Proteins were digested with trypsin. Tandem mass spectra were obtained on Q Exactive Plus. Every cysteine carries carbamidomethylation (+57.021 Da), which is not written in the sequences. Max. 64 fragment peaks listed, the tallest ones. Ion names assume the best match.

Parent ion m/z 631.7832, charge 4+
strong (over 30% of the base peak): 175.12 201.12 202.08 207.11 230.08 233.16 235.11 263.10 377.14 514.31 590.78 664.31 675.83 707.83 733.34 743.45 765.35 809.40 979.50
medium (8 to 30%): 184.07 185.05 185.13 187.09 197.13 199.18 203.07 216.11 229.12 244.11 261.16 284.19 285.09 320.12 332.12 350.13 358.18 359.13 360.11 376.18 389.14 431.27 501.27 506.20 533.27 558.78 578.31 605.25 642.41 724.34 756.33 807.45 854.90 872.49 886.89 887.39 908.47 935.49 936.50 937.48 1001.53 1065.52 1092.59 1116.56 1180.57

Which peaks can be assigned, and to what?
[(175.12, "y1 +R"), (431.27, "y3 +QK"), (578.31, "y4 +M(ox)"), (807.45, "y6 +TK"), (936.50, "y7 +E"), (1065.52, "y8 +E"), (533.27, "y8++"), (1180.57, "y9 +D"), (590.78, "y9++"), (664.31, "y10++ +F"), (707.83, "y11++ +S"), (765.35, "y12++ +D"), (886.89, "y14++ +GW"), (230.08, "b2 +ND"), (377.14, "b3 +F"), (605.25, "b5 +ID"), (514.31, "y4-CH4SO"), (642.41, "y5-CH4SO"), (743.45, "y6-CH4SO"), (872.49, "y7-CH4SO"), (1001.53, "y8-CH4SO"), (501.27, "y8-CH4SO++"), (1116.56, "y9-CH4SO"), (558.78, "y9-CH4SO++"), (675.83, "y11-CH4SO++"), (733.34, "y12-CH4SO++"), (756.33, "y12-H2O++"), (854.90, "y14-CH4SO++"), (359.13, "b3-H2O"), (360.11, "b3-NH3"), (202.08, "a2"), (320.12, "internal DFG"), (332.12, "internal DSF-H2O"), (350.13, "internal DSF"), (376.18, "internal DFI"), (389.14, "internal WDS"), (506.20, "internal DFGW"), (887.39, "y14++ isotope")]

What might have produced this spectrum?
NDFIDFGWDSFDEETKM(ox)QKR
Reliability: 0.99

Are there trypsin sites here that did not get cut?
Missed sites: 2, after K16 and K19.

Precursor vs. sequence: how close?
The error is +1.0 ppm relative to the theoretical m/z of 631.7826.

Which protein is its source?
Fucoxanthin-chlorophyll a-c binding protein E, chloroplastic (FCPE, Q41093), residues 148 to 167; number of other genes with the same peptide: 1.

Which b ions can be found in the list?
b2, b3 and b5.